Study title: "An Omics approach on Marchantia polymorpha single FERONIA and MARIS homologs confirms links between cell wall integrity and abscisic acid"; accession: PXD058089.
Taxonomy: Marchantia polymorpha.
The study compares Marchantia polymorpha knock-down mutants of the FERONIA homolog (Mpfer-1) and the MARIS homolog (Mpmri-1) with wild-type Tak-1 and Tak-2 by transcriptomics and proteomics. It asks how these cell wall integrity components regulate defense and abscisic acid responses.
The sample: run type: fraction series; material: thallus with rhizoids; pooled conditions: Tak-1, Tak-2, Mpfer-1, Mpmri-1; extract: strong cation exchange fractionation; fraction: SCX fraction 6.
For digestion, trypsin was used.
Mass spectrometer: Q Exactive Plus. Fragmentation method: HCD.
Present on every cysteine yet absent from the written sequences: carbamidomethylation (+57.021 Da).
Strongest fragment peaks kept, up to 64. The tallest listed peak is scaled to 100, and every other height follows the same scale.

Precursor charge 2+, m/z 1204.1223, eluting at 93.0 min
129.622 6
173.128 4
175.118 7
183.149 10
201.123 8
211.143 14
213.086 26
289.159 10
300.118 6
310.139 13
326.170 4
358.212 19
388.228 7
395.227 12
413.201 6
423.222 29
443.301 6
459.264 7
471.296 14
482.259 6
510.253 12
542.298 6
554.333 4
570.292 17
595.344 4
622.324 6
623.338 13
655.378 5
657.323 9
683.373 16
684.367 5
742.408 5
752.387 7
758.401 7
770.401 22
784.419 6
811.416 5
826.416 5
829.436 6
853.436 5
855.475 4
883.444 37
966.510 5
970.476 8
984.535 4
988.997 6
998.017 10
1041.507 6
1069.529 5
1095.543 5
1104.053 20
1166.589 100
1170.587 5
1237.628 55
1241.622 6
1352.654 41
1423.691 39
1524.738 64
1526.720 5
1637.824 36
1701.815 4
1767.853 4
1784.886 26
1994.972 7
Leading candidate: ISPDPIFLTADAPSVGGFYAVNR
Est. probability: 99%
Also possible: none in contention
Monoisotopic mass: 2406.2220 Da; Precursor error: +3.4 ppm; Backbone bonds with an ion: 18 of 22; Protein: Clathrin heavy chain (AXG93_2402s1260, A0A176VTJ1); Location: 311-333; Organism: Marchantia polymorpha
Peak labels:
129.622 6 unknown
173.128 4 a(2)
175.118 7 y(1)
183.149 10 PI-CO internal
201.123 8 b(2)
211.143 14 PI internal
213.086 26 PD internal
289.159 10 y(2)
300.118 6 SPD internal
310.139 13 PDP internal
326.170 4 DPI internal
358.212 19 PIF internal
388.228 7 y(3)
395.227 12 unknown
413.201 6 b(4)
423.222 29 PDPI internal
443.301 6 unknown
459.264 7 y(4)
471.296 14 PIFL internal
482.259 6 a(5)
510.253 12 b(5)
542.298 6 unknown
554.333 4 unknown
570.292 17 PDPIF internal
595.344 4 a(6)
622.324 6 y(5)
623.338 13 b(6)
655.378 5 unknown
657.323 9 unknown
683.373 16 PDPIFL internal
684.367 5 unknown
742.408 5 a(7)
752.387 7 b(7)-H2O
758.401 7 unknown
770.401 22 b(7)
784.419 6 unknown
811.416 5 unknown
826.416 5 y(7)
829.436 6 unknown
853.436 5 unknown
855.475 4 unknown
883.444 37 y(8)
966.510 5 unknown
970.476 8 unknown
984.535 4 b(9)
988.997 6 unknown
998.017 10 y(19)++
1041.507 6 unknown
1069.529 5 y(10)
1095.543 5 y(21)-NH3++
1104.053 20 y(21)++
1166.589 100 y(11)
1170.587 5 b(11)
1237.628 55 y(12)
1241.622 6 b(12)
1352.654 41 y(13)
1423.691 39 y(14)
1524.738 64 y(15)
1526.720 5 unknown
1637.824 36 y(16)
1701.815 4 unknown
1767.853 4 y(17)-NH3
1784.886 26 y(17)
1994.972 7 unknown